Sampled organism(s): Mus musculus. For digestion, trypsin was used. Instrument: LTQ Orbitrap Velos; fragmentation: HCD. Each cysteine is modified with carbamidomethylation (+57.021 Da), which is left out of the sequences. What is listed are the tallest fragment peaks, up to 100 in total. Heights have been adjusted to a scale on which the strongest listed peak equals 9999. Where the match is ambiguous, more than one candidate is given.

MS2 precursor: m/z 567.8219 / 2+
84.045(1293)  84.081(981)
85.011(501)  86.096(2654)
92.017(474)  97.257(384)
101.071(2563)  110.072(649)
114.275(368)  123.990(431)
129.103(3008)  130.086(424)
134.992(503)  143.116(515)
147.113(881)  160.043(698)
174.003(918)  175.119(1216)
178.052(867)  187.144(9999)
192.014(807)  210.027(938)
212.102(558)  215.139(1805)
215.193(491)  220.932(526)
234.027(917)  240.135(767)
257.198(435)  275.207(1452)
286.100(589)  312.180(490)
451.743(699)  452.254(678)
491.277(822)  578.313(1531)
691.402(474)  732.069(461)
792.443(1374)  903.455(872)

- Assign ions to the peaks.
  {"147.113": "y1 +K", "275.207": "y2 +K", "491.277": "y4 +SE", "578.313": "y5 +S", "691.402": "y6 +L", "792.443": "y7 +T", "215.139": "b2 +TL", "129.103": "y1-H2O", "130.086": "y1-NH3", "257.198": "y2-H2O", "451.743": "y8-H2O²⁺", "187.144": "a2", "84.045": "immonium E-H2O", "84.081": "immonium K-NH3", "86.096": "immonium L/I", "101.071": "immonium Q"}

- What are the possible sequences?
  TLQTLSSEKK
Confidence: 99%